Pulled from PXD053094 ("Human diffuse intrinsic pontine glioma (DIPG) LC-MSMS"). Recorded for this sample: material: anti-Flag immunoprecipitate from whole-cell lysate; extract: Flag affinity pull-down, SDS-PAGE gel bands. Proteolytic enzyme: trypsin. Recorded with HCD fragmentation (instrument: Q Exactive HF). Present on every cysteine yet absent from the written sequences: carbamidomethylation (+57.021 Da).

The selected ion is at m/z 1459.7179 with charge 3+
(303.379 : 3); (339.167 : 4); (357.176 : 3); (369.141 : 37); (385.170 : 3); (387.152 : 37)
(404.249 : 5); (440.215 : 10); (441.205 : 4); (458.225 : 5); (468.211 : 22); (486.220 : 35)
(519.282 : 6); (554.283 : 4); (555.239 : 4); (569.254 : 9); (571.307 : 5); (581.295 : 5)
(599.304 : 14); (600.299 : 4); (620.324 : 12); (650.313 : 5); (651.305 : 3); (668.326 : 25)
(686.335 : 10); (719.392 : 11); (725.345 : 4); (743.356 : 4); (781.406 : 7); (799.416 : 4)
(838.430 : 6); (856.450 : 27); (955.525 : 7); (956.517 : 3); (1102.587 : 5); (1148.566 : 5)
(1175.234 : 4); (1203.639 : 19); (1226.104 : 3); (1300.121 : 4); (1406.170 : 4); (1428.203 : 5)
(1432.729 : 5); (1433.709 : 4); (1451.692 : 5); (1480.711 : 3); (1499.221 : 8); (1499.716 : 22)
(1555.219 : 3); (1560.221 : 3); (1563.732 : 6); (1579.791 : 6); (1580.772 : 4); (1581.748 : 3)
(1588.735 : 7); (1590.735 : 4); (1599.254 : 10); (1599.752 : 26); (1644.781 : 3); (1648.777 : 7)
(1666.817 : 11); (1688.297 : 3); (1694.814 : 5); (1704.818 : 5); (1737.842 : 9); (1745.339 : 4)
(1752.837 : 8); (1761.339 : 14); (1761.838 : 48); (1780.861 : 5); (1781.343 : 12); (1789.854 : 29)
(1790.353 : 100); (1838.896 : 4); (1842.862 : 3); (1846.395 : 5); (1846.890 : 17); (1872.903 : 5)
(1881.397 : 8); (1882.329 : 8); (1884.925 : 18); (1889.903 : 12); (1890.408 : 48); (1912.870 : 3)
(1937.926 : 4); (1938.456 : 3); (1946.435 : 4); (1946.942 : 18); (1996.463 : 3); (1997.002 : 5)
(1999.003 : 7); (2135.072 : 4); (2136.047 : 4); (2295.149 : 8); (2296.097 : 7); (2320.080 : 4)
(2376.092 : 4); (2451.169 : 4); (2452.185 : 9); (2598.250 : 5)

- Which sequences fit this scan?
  EEQVISLGPQVAEGENVFGVCHIFASFNDTFVHVTDLSGK
Match probability: 99%
Competing matches: none

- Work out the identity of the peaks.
  339.167 is int. EQV-H2O | 357.176 is int. EQV | 369.141 is b3-H2O+ | 387.152 is b3+ | 404.249 is y4+ | 458.225 is a4+ | 468.211 is b4-H2O+ | 486.220 is b4+ | 519.282 is y5+ | 571.307 is a5+ | 581.295 is b5-H2O+ | 599.304 is b5+ | 620.324 is y6+ | 668.326 is b6-H2O+ | 686.335 is b6+ | 719.392 is y7+ | 781.406 is b7-H2O+ | 799.416 is b7+ | 838.430 is b8-H2O+ | 856.450 is b8+ | 955.525 is y9+ | 1102.587 is y10+ | 1203.639 is y11+ | 1226.104 is y22++ | 1406.170 is y25++ | 1432.729 is y13+ | 1499.221 is y27++ | 1499.716 is y27++ M+1 | 1555.219 is y28-NH3++ | 1563.732 is y28++ | 1579.791 is y14+ | 1590.735 is y29-NH3++ | 1599.254 is y29++ | 1599.752 is y29++ M+1 | 1648.777 is y30++ | 1666.817 is y15+ | 1737.842 is y16+ | 1752.837 is b32-NH3++ | 1761.339 is b32++ | 1761.838 is b17-H2O+ | 1780.861 is y33-H2O++ | 1781.343 is y33-NH3++ | 1789.854 is y33++ | 1790.353 is y33++ M+1 | 1846.395 is y34++ | 1846.890 is y34++ M+1 | 1881.397 is y35-NH3++ | 1884.925 is y17+ | 1889.903 is y35++ | 1890.408 is y35++ M+1 | 1937.926 is y36-NH3++ | 1946.435 is y36++ | 1946.942 is y36++ M+1 | 2135.072 is y19+ | 2451.169 is y22+ | 2452.185 is y22+ M+1 | 2598.250 is y23+

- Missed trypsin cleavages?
  None present.